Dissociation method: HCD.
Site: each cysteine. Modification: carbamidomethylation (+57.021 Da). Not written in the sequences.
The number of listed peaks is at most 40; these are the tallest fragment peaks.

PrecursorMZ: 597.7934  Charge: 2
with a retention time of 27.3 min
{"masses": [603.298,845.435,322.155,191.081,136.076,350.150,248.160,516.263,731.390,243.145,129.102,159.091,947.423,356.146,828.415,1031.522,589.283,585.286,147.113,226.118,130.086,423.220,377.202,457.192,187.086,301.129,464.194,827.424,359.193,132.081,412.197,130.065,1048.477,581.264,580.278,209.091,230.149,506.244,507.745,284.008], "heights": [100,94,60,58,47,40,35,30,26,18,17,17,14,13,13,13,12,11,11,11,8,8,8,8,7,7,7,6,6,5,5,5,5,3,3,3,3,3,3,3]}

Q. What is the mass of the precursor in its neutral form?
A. M = (m/z − 1.00728) × 2 = 1193.572 Da.

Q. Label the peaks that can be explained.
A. y5 at 603.30, y7 at 845.44, a2 at 322.16, immonium Y at 136.08, b2 at 350.15, y2 at 248.16, y8(2+) at 516.26, y6 at 731.39, int(NK) at 243.15, y1-H2O at 129.10, immonium W at 159.09, b7 at 947.42, int(PEE) at 356.15, y7-NH3 at 828.42, y8 at 1031.52, p-NH3(2+) at 589.28, y5-H2O at 585.29, y1 at 147.11, y1-NH3 at 130.09, y7(2+) at 423.22, y3 at 377.20, int(PEET) at 457.19, int(WN) at 301.13, b3 at 464.19, y7-H2O at 827.42, y3-H2O at 359.19, b8 at 1048.48, y2-H2O at 230.15, y4 at 506.24, y8-NH3(2+) at 507.75

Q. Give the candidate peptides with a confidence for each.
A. YWNKPEETK
Confidence: 99%

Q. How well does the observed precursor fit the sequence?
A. The theoretical value, m/z 597.7931, yields a relative error of +0.5 ppm.

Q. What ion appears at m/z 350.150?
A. The peak at m/z 350.150 comes from b2, that is, the first 2 residues (YW), charge 1+.

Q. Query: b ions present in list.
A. b2, b3, b7 and b8.

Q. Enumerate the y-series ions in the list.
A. y1, y2, y3, y4, y5, y6, y7 and y8.